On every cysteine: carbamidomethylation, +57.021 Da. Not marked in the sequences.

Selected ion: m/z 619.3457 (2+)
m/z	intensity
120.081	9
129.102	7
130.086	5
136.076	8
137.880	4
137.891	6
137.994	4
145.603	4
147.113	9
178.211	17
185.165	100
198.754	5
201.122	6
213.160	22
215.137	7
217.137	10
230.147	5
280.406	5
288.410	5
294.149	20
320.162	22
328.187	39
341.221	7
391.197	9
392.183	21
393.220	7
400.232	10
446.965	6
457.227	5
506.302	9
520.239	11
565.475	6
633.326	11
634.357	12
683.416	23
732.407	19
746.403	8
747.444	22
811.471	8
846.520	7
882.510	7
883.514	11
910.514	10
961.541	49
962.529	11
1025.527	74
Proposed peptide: VIDYIQLVM(ox)K [fair, 65%] or VLDYIQLVM(ox)K [speculative, 35%]
Observed mass: 1236.677 Da
Ions assigned (top candidate):
129.102 y(1)-H2O
130.086 y(1)-NH3
136.076 imm Y
147.113 y(1)
185.165 a(2)
213.160 b(2)
294.149 y(2)
328.187 b(3)
341.221 int. QLV
392.183 int. IDY
393.220 y(3)
506.302 y(4)
520.239 int. DYIQ
634.357 y(5)
732.407 b(6)
747.444 y(6)
910.514 y(7)
961.541 y(8)-CH4SO
1025.527 y(8)

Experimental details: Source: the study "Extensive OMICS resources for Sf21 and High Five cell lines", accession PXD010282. Species in the dataset: Spodoptera frugiperda and Trichoplusia ni. Conditions of this sample: strain: High Five; material: cells; extract: tryptic peptides, high pH reversed-phase prefractionated; method: MaxQuant Andromeda peak list, HCD FTMS. Protein cleavage by trypsin. The peak lists were processed by MaxQuant, which moves fragments of known charge to their 1+ m/z.